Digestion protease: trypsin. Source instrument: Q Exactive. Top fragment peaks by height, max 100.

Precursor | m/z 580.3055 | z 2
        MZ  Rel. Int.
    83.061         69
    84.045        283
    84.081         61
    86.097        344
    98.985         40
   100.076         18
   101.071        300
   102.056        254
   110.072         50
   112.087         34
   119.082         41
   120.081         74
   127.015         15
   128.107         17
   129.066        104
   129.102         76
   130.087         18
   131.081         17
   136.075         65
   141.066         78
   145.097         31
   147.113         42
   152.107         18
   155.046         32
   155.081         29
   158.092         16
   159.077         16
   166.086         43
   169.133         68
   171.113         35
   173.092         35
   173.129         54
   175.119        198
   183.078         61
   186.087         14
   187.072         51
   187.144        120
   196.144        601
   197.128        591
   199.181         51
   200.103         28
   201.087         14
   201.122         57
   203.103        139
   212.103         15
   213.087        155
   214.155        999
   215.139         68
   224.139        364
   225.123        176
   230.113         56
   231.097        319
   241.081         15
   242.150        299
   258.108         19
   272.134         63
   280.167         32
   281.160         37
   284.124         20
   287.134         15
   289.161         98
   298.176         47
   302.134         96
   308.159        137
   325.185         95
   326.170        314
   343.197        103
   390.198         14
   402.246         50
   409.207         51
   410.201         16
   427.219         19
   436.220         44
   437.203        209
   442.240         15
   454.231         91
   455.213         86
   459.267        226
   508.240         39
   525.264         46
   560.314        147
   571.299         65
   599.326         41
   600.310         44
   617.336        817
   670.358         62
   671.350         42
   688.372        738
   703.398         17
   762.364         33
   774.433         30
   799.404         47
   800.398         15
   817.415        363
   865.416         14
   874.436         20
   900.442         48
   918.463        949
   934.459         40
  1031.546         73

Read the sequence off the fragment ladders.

Given a precursor m/z of 580.3055 and a charge of 2+, the neutral mass equals 1158.596 Da.

y series from the C-terminal end, starting value H2O + H+ (19.018):
y1 175.119: +156.101 = R
y2 289.161: +114.042 = N
y3 402.246: +113.085 = L/I
y4 459.267: +57.021 = G
y5 560.314: +101.047 = T
y6 617.336: +57.022 = G
y7 688.372: +71.036 = A
y8 817.415: +129.043 = E
y9 918.463: +101.048 = T
y10 1031.546: +113.083 = L/I
Remainder from the last y ion to MH+: 128.06 = Q

b series | from N-terminus | start H+ (1.007):
b2 242.150: +241.143 = perhaps L/I + Q (order unknown)
b3 343.197: +101.047 = T

It matches QLTEAGTGLNR, which is 1158.599 Da by calculation. Caveat: nothing in these steps tells L from I.

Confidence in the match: 99%
Labelled peaks:
a2 214.16
y9 918.46
y6 617.34
y7 688.37
int. LT-H2O 197.13
b2-H2O 224.14
y8 817.42
Imm-L/I 86.10
int. TE 231.10
b3-NH3 326.17
a1 101.07
b2 242.15
Imm-E-H2O 84.05
Imm-E 102.06
y4 459.27
y1 175.12
b2-NH3 225.12
int. TE-H2O 213.09
y5 560.31
int. TE-CO 203.10
int. LT-CO 187.14
int. AG 129.07
b3 343.20
y2 289.16
int. TEA 302.13
b3-H2O 325.19
b4-H2O 454.23
b4-NH3 455.21
int. GT-H2O 141.07
y10 1031.55
int. LT 215.14
precursor-H2O++ 571.30
y2-NH3 272.13
y7-H2O 670.36
int. EA-H2O 183.08
int. AGT 230.11
y8++ 409.21
y3 402.25
y8-H2O 799.40
b5-H2O 525.26
y7-NH3 671.35
y6-H2O 599.33
int. GL 171.11
int. EA-CO 173.09
Imm-R-NH3 112.09
int. TEA-H2O 284.12
int. EAG 258.11
int. GT-CO 131.08
y1-NH3 158.09
int. GT 159.08
int. AGT-H2O 212.10
y4-NH3 442.24
int. AGTG 287.13
int. EA 201.09